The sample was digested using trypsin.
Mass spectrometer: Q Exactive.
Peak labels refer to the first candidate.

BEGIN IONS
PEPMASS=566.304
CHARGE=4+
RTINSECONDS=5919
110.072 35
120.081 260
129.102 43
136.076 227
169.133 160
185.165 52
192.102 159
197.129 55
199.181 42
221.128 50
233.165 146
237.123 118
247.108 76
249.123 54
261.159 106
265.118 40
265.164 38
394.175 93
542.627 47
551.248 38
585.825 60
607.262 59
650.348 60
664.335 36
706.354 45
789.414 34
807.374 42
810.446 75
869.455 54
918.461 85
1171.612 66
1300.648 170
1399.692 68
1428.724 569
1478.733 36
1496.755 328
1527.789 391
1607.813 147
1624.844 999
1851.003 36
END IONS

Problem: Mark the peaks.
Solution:
120.08,imm F
129.10,y1-H2O
136.08,imm Y
169.13,internal-PV-CO
197.13,internal-PV
221.13,internal-TF-CO
233.17,internal-FL-CO
237.12,a2
247.11,b2-H2O
249.12,internal-TF
261.16,internal-FL
265.12,b2
394.18,b3-H2O
585.83,y10++
650.35,y11++
706.35,y12-NH3++
810.45,y7
1428.72,y12
1527.79,y13
1607.81,y14-NH3
1624.84,y14
1851.00,y16

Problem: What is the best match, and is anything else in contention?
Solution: YTFLIPVEEGFRPSPRPEK [almost certain, 99%]

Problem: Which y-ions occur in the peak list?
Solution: y7, y10, y11, y12, y13, y14 and y16.

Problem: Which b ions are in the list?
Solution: b2.